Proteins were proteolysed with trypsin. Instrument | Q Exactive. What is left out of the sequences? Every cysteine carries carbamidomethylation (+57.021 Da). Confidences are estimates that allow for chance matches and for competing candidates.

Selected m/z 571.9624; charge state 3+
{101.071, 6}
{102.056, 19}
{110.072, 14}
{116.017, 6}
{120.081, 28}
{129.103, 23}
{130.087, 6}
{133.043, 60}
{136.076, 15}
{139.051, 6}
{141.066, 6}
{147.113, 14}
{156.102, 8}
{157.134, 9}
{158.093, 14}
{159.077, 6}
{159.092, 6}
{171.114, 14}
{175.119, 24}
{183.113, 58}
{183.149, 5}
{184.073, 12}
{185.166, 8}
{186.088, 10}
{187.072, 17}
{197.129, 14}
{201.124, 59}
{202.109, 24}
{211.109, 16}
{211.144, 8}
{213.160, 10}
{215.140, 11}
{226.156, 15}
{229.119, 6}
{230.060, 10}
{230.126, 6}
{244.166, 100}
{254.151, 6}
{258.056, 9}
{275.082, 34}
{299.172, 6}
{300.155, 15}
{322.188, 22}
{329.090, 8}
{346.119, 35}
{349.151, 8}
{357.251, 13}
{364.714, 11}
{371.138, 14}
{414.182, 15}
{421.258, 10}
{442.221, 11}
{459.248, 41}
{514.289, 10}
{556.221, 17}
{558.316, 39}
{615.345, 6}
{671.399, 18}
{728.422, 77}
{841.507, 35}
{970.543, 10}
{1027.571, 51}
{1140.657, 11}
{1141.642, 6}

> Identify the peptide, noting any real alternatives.
EVCNALGELGLVHFR
Probability correct: 99%

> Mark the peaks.
102.056 a1 | 110.072 imm. H | 120.081 imm. F | 133.043 imm. C(cam) | 158.093 y1-NH3 | 159.077 int(GE-CO) | 171.114 int(LG) | 175.119 y1 | 185.166 int(LV-CO) | 186.088 int(NA) | 187.072 int(GE) | 201.124 a2 | 211.109 b2-H2O | 213.160 int(LV) | 229.119 b2 | 230.126 y3++ | 275.082 int(CN) | 299.172 int(NAL) | 300.155 int(LGE) | 322.188 y2 | 346.119 int(CNA) | 364.714 y6++ | 371.138 b3-H2O | 421.258 y7++ | 442.221 y3-NH3 | 459.248 y3 | 514.289 y9++ | 556.221 b5-H2O | 558.316 y4 | 671.399 y5 | 728.422 y6 | 841.507 y7 | 970.543 y8 | 1027.571 y9 | 1140.657 y10

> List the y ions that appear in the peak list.
y1, y2, y3, y4, y5, y6, y7, y8, y9 and y10.

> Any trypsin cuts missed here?
It has none.

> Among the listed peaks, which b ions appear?
b2.

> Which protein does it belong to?
V-type proton ATPase subunit a (vph-1, Q01290), residues 28 to 42.